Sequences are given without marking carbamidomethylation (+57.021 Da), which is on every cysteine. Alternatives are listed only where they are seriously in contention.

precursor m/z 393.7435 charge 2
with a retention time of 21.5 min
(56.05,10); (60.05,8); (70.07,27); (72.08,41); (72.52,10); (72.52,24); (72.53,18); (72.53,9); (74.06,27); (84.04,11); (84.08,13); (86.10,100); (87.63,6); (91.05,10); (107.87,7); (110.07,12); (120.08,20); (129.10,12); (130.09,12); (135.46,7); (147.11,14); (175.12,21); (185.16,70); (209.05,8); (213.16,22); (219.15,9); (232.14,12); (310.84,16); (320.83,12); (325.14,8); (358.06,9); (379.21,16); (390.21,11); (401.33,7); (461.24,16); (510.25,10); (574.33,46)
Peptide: LVLATGGR
Reliability: very likely, 85%
Other contenders: VILAQSR (long shot, 15%)
The evidence is split between these peptides.
Modified residues: none; Chemical formula: C34H63N11O10; Calculated mass: 785.4759 Da; Bonds covered: 5 of 7; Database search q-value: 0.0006; Protein match: Putative Oxidoreductase with FAD/NAD(P)-binding domain (NITMOv2_4645, A0A0K2GJ98); Observed mass: 785.472 Da; Residues whose order the peaks leave open: L1-V2, T5-G6
Explained peaks, assuming the first: 72.08 [imm. V], 74.06 [imm. T], 86.10 [imm. L/I], 175.12 [y1], 185.16 [a2], 213.16 [b2], 232.14 [y2], 390.21 [y4], 461.24 [y5], 574.33 [y6]

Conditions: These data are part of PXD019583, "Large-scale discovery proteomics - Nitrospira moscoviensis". Species: Nitrospira moscoviensis. Experimental condition: run type: fraction series; strain: M-1; genome: NZ_CP011801.1; material: cells; medium: NOB mineral salts medium with nitrite; setting: membrane bioreactor, steady state; extract: soluble protein fraction, high pH reversed-phase fractionated; fraction: high pH fraction 5. Protease for the digest: trypsin. The mass spectrometer was Q Exactive.